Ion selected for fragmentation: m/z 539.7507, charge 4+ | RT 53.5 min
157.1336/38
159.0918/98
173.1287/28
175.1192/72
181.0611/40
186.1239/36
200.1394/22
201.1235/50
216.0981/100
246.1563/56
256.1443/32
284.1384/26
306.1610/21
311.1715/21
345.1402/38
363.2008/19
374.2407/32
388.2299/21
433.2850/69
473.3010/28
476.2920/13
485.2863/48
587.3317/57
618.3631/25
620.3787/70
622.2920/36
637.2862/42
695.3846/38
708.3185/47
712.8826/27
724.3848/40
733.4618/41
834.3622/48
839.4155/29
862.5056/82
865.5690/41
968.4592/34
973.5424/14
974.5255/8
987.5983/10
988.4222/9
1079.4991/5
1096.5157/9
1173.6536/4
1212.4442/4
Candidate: LSQPWEGDFQEDHNANLR [almost certain, 99%]
Elemental formula: C93H134N28O32; Theoretical neutral mass: 2154.9719 Da; Matched intensity: 32%; Bonds covered: 9 of 17; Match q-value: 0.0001; Species: Mus musculus
Fragment ions: {"159.0918": "W immonium", "173.1287": "a2", "175.1192": "y1", "201.1235": "b2", "311.1715": "b3-H2O", "587.3317": "y5", "622.2920": "y10(2+)", "708.3185": "y12(2+)", "724.3848": "y6", "839.4155": "y7", "968.4592": "y8", "1079.4991": "y9-NH3", "1096.5157": "y9"}
Probable co-eluting peptide: SQEIFVNLK [z=2] - b2 216.0981, b3 345.1402, y3 374.2407, y5 620.3787, y6 733.4618, y7 862.5056

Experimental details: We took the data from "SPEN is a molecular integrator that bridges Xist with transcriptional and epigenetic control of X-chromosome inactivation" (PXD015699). The sample derives from Mus musculus. Recorded for this sample: material: nuclear extract; extract: GFP-trap immunoprecipitate. Proteins were digested with trypsin. Spectra from Q Exactive HF-X, fragmentation method HCD.